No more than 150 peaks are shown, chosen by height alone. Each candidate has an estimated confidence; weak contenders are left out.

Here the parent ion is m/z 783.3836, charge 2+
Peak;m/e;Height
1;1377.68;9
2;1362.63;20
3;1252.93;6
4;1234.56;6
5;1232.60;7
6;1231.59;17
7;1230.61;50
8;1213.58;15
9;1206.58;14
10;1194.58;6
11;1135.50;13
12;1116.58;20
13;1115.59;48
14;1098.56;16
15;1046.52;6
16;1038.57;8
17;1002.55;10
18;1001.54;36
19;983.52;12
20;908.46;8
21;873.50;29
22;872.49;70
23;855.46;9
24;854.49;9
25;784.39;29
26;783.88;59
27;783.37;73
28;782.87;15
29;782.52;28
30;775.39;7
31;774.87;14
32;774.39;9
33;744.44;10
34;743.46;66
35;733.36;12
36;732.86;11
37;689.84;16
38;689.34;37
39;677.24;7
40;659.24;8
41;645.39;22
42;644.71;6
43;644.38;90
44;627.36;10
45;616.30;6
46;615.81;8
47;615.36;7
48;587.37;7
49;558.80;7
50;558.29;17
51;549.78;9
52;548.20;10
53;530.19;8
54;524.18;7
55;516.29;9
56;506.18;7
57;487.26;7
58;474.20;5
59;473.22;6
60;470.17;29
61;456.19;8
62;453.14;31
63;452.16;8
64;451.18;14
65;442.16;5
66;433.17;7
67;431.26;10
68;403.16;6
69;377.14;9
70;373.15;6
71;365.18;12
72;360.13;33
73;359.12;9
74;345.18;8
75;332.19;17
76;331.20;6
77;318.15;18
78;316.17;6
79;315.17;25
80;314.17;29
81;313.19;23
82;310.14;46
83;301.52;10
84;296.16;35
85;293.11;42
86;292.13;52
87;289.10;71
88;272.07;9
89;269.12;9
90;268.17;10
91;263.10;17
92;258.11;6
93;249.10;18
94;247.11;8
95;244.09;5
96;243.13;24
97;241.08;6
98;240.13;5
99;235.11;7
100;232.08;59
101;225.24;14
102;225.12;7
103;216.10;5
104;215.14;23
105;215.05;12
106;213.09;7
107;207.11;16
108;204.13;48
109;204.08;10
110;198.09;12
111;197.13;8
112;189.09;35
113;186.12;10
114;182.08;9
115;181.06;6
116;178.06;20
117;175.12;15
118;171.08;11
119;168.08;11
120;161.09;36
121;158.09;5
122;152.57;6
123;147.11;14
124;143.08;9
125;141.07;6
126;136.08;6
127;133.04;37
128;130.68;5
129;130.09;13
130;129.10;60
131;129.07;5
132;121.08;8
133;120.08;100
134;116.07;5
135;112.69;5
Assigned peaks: y1 = 147.11; y2 = 204.13; y3 = 332.19; y4 = 431.26; y5 = 587.37; y6 = 644.38; y7 = 743.46; y8 = 872.49; y9 = 1001.54; y10 = 1115.59; y10++ = 558.29; y11 = 1230.61; y11++ = 615.81; y12 = 1377.68; y12++ = 689.34; y13++ = 732.86; b2 = 189.09; b4 = 451.18; b10 = 1135.50; b11 = 1234.56; b12 = 1362.63; y1-H2O = 129.10; y1-NH3 = 130.09; y2-H2O = 186.12; y3-NH3 = 315.17; y6-NH3 = 627.36; y8-H2O = 854.49; y9-H2O = 983.52; y10-NH3 = 1098.56; y10-NH3++ = 549.78; y11-NH3 = 1213.58; b2-H2O = 171.08; b3-H2O = 318.15; b4-H2O = 433.17; b5-NH3 = 548.20; b6-NH3 = 677.24; a2 = 161.09; a11 = 1206.58; prec-H2O++ = 774.39; prec-NH3++ = 774.87; int. SF-CO = 207.11; int. NE-CO = 216.10; int. SF = 235.11; int. NE = 244.09; int. FD = 263.10; int. DNE = 359.12; int. FDN = 377.14; F immonium = 120.08; F immonium isotope = 121.08; y3-NH3 isotope = 316.17; y10++ isotope = 558.80; y6 isotope = 645.39; y12++ isotope = 689.84; y13++ isotope = 733.36; y8 isotope = 873.50; y9 isotope = 1002.55
Shortlist:
1. TSFDNEEVGRVQGK [0.99]
Molecular formula: C65H104N20O25; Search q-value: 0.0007; From protein: Substrate-binding domain-containing protein (OGH68_29060, A0ABY6IDM4); Residues: 147-160; Protein's organism: Streptomyces peucetius; Neutral mass: 1564.753 Da; Stretches of unproven order: none

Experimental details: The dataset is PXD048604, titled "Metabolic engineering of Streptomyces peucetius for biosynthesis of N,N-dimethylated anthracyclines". The sample was sourced from Streptomyces peucetius subsp. caesius. The protease here was trypsin. The mass spectrometer used was Q Exactive HF, with HCD as the fragmentation method.